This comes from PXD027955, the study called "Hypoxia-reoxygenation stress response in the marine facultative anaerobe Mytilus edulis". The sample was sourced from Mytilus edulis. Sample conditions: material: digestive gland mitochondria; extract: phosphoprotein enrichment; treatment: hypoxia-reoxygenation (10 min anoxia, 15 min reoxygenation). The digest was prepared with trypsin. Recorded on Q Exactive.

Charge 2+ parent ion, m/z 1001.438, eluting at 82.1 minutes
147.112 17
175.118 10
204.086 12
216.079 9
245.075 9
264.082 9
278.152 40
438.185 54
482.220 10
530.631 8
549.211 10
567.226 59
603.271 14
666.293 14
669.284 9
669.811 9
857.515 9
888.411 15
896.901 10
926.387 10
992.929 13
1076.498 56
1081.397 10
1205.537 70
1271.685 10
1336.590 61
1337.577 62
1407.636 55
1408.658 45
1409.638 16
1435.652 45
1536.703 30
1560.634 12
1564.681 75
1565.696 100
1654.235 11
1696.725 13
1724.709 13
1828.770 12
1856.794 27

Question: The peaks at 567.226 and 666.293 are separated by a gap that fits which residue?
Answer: Subtraction gives 99.067, which matches the residue mass of valine (V) (99.068).

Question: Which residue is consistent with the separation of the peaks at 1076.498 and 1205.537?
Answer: It works out to 129.039, which fits glutamate (E) (residue mass 129.043).

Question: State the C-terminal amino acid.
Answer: K, that is, lysine.

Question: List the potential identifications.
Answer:
- LAEQAERYDEMVEC(cam)MK, almost certain, 99%

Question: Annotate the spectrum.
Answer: b_13 isotope (1565.696), b_13 (1564.681), b_10 (1205.537), b_11 (1336.590), y_4 (567.226), b_9 (1076.498), y_3 (438.185), b_12 (1435.652), y_2 (278.152), a_13 (1536.703), y_1 (147.112), y_5 (666.293), b_10 2+ (603.271), a_14 (1696.725), prec-NH3 2+ (992.929), b_14 (1724.709), y_12 (1560.634), y_4-H2O (549.211), y_7 (926.387), int. DE (245.075)

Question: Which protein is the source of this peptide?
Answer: 14-3-3 protein epsilon (MEDL_53474, A0A8S3UF93), residues 13 to 28.